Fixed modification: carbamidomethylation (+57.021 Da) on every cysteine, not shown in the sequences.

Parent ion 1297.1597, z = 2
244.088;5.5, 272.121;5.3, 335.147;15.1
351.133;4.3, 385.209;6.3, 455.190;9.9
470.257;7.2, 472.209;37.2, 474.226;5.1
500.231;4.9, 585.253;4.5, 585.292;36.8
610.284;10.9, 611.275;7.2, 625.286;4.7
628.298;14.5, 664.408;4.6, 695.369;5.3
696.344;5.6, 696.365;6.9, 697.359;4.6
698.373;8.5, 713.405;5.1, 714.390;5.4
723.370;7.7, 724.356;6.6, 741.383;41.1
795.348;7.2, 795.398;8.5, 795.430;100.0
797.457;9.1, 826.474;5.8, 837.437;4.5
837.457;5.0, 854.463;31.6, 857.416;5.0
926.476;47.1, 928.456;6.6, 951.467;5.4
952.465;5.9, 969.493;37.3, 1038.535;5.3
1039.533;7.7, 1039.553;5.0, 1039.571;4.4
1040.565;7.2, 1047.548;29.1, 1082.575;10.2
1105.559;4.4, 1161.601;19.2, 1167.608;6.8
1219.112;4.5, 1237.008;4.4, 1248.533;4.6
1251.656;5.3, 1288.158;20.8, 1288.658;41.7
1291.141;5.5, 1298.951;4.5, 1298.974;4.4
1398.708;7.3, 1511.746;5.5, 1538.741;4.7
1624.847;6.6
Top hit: GVDLDQLLDLNTEQLMPLLHCR (near certain)
Chemical formula: C111H185N31O36S2
Monoisotopic mass: 2592.3040 Da
Error: +0.3 ppm
Backbone bonds with an ion: 17 of 21
Fragment ions:
m/z 272.121: b3
m/z 335.147: y2
m/z 385.209: b4
m/z 455.190: y3-NH3
m/z 472.209: y3
m/z 500.231: b5
m/z 585.292: y4
m/z 610.284: b6-H2O
m/z 611.275: b6-NH3
m/z 628.298: b6
m/z 698.373: y5
m/z 723.370: b7-H2O
m/z 724.356: b7-NH3
m/z 741.383: b7
m/z 795.430: y6
m/z 837.437: b8-NH3
m/z 854.463: b8
m/z 926.476: y7
m/z 951.467: b9-H2O
m/z 952.465: b9-NH3
m/z 969.493: b9
m/z 1038.535: y17-H2O^2+
m/z 1039.553: y8
m/z 1047.548: y17^2+
m/z 1082.575: b10
m/z 1161.601: y19^2+
m/z 1167.608: y9
m/z 1219.112: y20^2+
m/z 1288.158: parent-H2O^2+
m/z 1288.658: parent-NH3^2+
m/z 1511.746: y12
m/z 1624.847: y13

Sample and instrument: Derived from Adineta vaga. Recorded for this sample: material: whole animal soluble protein extract. Digest: trypsin. Spectrometer: timsTOF Pro.